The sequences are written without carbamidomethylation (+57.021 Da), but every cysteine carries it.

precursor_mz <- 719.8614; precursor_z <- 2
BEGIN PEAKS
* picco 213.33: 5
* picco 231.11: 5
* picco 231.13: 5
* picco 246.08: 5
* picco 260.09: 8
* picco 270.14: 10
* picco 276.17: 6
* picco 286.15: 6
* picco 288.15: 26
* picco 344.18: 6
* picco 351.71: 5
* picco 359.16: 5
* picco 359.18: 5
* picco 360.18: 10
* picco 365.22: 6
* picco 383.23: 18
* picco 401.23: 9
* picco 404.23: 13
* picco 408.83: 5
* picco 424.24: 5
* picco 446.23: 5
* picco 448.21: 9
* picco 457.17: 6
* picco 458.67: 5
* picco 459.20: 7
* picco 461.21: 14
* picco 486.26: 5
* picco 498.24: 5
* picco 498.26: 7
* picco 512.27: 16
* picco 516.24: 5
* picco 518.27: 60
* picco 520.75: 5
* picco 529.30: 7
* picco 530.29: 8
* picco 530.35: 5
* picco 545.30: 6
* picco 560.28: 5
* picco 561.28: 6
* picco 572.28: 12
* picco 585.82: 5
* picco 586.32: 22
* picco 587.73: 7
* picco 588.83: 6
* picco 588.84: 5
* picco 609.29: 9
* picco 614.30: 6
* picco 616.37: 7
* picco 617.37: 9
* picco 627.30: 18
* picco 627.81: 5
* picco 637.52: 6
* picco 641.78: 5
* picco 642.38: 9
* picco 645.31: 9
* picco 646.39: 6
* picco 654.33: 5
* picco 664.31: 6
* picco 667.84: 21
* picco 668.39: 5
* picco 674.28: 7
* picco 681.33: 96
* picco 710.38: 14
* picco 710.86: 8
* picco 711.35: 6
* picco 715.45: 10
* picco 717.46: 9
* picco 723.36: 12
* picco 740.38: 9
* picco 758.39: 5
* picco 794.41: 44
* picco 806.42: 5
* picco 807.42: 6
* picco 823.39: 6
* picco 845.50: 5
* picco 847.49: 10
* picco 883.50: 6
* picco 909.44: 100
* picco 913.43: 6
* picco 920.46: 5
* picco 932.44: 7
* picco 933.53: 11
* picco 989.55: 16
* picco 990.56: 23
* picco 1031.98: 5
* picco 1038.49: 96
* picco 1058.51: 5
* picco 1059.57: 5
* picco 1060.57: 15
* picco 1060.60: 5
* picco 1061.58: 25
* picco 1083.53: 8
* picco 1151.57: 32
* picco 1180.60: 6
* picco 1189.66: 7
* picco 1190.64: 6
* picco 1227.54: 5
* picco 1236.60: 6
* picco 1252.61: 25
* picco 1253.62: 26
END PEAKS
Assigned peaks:
276.17	y2 +TR
404.23	y4 +GA
518.27	y5 +N
681.33	y6 +Y
794.41	y7 +L
909.44	y8 +D
1038.49	y9 +E
1151.57	y10 +L
1252.61	y11 +T
288.15	b3 +SVT
530.29	b5 +LE
645.31	b6 +D
758.39	b7 +L
664.31	y6-NH3
446.23	y8-H2O++
667.84	y12-NH3++
270.14	b3-H2O
383.23	b4-H2O
512.27	b5-H2O
627.30	b6-H2O
740.38	b7-H2O
710.86	prec-H2O++
711.35	prec-NH3++
344.18	int(TLE)
1253.62	y11 M+1
First choice: SVTLEDLYNGATR
Probability: 0.99
Modifications: none | Error: -1.2 ppm | Species: Homo sapiens | Precursor neutral mass: 1437.708 Da | Cleavage: one end was not made by the enzyme | Stretches of unproven order: S1-V2, G10-A11, T12-R13

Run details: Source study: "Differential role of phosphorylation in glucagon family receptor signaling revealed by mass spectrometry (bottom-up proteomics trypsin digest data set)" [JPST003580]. Sample: Homo sapiens. Conditions of this sample: strain: FreeStyle 293-F; material: cells; treatment: vehicle (DMSO); time: 10 min. The protease here was trypsin.